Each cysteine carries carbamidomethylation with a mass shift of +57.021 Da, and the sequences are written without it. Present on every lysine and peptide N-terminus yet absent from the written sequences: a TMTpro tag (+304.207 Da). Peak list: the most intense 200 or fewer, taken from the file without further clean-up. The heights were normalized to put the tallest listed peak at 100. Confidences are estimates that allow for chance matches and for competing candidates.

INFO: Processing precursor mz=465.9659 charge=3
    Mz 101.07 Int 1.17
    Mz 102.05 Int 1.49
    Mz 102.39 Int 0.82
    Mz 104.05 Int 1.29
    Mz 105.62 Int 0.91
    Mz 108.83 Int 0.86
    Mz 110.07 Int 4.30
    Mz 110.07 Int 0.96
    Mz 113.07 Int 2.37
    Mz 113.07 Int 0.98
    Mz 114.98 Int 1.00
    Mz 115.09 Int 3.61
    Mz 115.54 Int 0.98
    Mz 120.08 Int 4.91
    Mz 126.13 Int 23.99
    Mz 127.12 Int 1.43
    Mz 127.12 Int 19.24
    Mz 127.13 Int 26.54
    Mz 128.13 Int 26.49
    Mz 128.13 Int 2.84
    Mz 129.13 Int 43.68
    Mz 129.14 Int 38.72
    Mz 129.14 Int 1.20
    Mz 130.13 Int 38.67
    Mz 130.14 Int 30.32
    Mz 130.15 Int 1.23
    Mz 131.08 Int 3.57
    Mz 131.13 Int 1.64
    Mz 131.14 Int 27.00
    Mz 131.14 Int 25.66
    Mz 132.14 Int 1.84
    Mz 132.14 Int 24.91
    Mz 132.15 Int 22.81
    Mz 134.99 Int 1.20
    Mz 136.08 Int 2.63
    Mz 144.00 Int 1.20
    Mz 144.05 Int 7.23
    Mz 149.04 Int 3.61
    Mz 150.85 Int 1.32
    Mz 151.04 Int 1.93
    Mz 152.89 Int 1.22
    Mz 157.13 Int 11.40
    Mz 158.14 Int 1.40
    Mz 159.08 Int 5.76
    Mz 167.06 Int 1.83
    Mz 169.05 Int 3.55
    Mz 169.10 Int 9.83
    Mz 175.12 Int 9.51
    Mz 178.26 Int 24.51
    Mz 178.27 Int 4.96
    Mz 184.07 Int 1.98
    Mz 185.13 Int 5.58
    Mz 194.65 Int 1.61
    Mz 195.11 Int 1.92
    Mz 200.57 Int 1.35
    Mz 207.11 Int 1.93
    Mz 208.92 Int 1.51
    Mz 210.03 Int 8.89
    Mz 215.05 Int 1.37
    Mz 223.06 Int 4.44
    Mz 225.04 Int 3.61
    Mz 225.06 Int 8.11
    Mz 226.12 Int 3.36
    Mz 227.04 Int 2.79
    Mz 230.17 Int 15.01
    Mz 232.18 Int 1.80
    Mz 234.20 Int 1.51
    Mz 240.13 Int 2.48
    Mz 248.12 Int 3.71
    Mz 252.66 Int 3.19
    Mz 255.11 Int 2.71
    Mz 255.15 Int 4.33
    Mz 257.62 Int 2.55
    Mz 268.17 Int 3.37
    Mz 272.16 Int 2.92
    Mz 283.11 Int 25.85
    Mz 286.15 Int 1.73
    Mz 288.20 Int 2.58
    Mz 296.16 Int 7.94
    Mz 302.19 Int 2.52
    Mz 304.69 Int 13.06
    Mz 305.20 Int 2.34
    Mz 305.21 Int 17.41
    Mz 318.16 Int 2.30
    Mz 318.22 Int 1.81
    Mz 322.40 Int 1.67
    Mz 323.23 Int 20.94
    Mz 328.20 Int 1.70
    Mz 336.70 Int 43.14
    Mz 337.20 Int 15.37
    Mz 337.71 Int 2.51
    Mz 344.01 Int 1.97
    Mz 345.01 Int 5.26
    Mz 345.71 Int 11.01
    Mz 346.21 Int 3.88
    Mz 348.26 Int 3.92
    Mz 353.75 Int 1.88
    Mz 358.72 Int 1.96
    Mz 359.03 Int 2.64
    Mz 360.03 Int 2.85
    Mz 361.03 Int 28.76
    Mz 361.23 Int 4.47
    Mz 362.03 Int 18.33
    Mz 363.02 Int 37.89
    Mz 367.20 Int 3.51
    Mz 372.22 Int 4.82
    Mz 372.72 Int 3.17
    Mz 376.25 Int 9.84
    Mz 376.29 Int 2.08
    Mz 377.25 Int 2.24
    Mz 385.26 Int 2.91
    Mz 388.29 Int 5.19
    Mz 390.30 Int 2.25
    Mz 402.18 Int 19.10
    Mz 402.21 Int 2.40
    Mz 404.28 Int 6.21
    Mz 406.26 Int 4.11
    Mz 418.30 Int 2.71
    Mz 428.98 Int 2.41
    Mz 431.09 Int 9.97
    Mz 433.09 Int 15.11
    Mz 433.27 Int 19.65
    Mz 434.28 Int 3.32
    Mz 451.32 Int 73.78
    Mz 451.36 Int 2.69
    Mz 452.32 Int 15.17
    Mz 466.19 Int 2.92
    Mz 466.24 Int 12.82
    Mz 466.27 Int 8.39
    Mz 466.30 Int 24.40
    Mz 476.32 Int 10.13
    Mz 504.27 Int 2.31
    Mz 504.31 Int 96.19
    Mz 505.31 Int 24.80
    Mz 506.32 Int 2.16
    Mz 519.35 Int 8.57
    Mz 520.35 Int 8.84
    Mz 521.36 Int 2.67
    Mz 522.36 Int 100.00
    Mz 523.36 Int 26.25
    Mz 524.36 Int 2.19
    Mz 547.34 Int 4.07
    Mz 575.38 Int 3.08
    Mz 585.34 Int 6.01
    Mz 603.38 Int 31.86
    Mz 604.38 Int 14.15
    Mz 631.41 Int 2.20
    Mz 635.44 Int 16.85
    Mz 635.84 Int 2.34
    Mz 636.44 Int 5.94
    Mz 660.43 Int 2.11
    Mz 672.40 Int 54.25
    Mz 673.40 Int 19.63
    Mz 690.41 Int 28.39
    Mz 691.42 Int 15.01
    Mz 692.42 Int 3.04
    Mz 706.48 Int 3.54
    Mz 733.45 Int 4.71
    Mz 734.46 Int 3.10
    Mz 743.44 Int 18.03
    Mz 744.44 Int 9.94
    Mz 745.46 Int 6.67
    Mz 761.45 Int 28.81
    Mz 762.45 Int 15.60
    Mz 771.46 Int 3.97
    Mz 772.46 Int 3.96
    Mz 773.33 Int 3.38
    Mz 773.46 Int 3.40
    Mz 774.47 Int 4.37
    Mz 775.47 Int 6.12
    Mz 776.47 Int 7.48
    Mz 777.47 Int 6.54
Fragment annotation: 451.32 y1 +K, 522.36 y2 +A, 635.44 y3 +L, 318.22 y3^2, 706.48 y4 +A, 376.25 b1 +A, 433.27 b2 +G, 504.31 b3 +A, 603.38 b4 +V, 690.41 b5 +S, 761.45 b6 +A, 672.40 b5-18, 743.44 b6-18, 348.26 a1, 476.32 a3, 575.38 a4, 733.45 a6, 131.08 int SA-28, 157.13 int AL-28, 159.08 int SA, 185.13 int AL, 272.16 int SAL, 305.21 cleaved tag, 126.13 reporter, 127.12 reporter, 127.12 reporter, 127.13 reporter, 128.13 reporter, 128.13 reporter, 129.13 reporter, 129.14 reporter, 129.14 reporter, 130.13 reporter, 130.14 reporter, 130.15 reporter, 131.13 reporter, 131.14 reporter, 131.14 reporter, 132.14 reporter, 132.14 reporter, 132.15 reporter, 158.14 int AL-28 13C, 377.25 b1 13C, 434.28 b2 13C, 452.32 y1 13C, 505.31 b3 13C, 506.32 b3 13C2, 523.36 y2 13C, 524.36 y2 13C2, 604.38 b4 13C, 636.44 y3 13C, 673.40 b5-18 13C, 691.42 b5 13C, 692.42 b5 13C2, 734.46 a6 13C, 744.44 b6-18 13C, 762.45 b6 13C
Possible peptides: {"AGAVSALAK": 0.99}
Mass error: +1.2 ppm
Intensity explained: 62%
Bond coverage: 8 of 8
Source protein: Coatomer subunit gamma-1 (Copg1, Q9QZE5)
Position in protein: 489-497
Measured neutral mass: 1394.876 Da
Stretches of unproven order: none

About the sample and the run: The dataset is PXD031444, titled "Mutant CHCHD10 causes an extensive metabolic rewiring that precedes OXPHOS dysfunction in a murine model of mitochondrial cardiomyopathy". Taxonomy: Mus musculus. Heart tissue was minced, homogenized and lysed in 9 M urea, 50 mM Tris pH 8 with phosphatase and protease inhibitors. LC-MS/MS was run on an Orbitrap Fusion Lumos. The sample: material: heart. Digestion enzyme: trypsin. Instrument: Orbitrap Fusion Lumos; fragmentation: HCD.